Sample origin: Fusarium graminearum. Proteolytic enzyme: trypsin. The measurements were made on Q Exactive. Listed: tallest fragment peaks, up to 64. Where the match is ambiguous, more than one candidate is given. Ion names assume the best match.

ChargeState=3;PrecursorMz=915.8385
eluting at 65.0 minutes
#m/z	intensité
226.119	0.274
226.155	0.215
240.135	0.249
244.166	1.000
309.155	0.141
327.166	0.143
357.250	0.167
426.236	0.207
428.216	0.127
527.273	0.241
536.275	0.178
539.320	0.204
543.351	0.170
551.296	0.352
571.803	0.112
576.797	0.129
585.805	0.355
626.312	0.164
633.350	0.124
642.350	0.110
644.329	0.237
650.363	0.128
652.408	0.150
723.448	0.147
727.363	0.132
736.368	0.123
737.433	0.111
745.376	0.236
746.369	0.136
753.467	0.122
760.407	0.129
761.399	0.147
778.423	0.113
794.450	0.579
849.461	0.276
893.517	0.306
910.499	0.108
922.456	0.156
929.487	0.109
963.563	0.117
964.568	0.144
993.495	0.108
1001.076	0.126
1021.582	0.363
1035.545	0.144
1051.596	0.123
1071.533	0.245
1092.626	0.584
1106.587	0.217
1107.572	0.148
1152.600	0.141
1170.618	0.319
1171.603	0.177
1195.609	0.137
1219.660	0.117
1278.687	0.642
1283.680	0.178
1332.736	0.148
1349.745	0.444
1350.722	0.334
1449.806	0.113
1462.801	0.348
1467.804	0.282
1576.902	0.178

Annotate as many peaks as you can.
244.166 y2+, 357.250 y3+, 543.351 y5+, 737.433 y7+, 794.450 y8+, 893.517 y9+, 1021.582 y10+, 1092.626 y11+, 1278.687 y12+, 1349.745 y13+, 1462.801 y14+, 1001.076 y19++, 1051.596 y20++, 644.329 b6+, 745.376 b7+, 1071.533 b10+, 536.275 b10++, 1170.618 b11+, 585.805 b11++, 1283.680 b12+, 642.350 b12++, 1467.804 b14+, 226.155 y2-H2O+, 240.135 b2-H2O+, 626.312 b6-H2O+, 727.363 b7-H2O+, 527.273 b10-H2O++, 1152.600 b11-H2O+, 576.797 b11-H2O++, 633.350 b12-H2O++, 1449.806 b14-H2O+, 309.155 int. PTQ-H2O, 327.166 int. PTQ, 426.236 int. PTQV, 428.216 int. TPTQ, 539.320 int. PTQVL, 652.408 int. PTQVLL

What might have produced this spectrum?
EKGTEVTPTQVLLAWAQVGGHSVIPK
Certainty: 0.99
Competing matches: n/a

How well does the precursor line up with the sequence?
The error is +2.8 ppm, given a calculated m/z of 915.8360.